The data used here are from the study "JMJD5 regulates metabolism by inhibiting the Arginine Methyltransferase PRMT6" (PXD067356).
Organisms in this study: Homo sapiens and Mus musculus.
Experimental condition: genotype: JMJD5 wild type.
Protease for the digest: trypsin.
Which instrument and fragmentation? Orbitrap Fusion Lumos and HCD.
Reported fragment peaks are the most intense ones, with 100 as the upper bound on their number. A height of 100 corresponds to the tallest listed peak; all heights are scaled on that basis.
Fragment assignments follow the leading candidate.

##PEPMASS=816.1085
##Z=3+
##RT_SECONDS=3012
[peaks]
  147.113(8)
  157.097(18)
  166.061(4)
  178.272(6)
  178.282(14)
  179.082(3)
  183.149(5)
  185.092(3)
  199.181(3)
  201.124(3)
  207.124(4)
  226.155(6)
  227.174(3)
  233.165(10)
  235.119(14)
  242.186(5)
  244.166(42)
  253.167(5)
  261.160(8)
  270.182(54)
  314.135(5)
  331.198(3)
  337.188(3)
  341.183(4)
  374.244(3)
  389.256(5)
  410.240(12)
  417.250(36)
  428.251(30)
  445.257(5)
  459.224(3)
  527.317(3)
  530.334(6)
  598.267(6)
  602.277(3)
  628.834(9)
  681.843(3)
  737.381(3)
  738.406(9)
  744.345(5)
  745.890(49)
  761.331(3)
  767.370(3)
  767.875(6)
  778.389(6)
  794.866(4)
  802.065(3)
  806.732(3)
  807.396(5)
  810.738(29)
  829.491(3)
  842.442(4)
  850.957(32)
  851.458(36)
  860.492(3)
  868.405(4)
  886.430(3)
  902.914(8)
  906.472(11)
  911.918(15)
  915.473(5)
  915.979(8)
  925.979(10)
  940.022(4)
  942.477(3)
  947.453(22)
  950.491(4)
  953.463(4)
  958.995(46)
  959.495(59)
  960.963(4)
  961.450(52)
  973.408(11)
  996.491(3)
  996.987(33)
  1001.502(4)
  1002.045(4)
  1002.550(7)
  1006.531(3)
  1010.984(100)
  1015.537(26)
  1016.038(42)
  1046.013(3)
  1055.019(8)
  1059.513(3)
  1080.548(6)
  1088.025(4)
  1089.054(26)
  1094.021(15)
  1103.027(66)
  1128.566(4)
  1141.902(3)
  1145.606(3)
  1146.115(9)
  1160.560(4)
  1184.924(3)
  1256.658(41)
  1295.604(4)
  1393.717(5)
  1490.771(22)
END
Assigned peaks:
ion	m/z
y1	147.113
y7	829.491
y11	1256.658
y11^2+	628.834
y12	1393.717
y13	1490.771
y13^2+	745.890
y15^2+	850.957
y16^2+	915.473
y17^2+	958.995
y18^2+	1015.537
y20^2+	1145.606
b1	157.097
b2	270.182
b3	417.250
b4	530.334
y13-17^2+	737.381
y15-17^2+	842.442
y16-18^2+	906.472
y17-17^2+	950.491
y18-18^2+	1006.531
y19-17^2+	1080.548
a2	242.186
a3	389.256
int. SEP	314.135
int. LFI	374.244
int. PIPH	445.257
y15^2+ 13C	851.458
y16^2+ 13C	915.979
y17^2+ 13C	959.495
y18^2+ 13C	1016.038
Ranked matches:
- [Carbamyl]-LLFISEPIPHPSNELRGLNEK - 0.85
Mods: carbamylation on the N-terminus; Elemental formula: C110H176N30O33; Calculated monoisotopic mass: 2445.3016 Da; Error: +0.8 ppm; Intensity explained: 44%; Bond coverage: 11 of 20; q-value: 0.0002; From protein: Protein DBF4 homolog A (DBF4, Q9UBU7); Protein positions: 409-429; Species: Homo sapiens; Observed mass: 2445.304 Da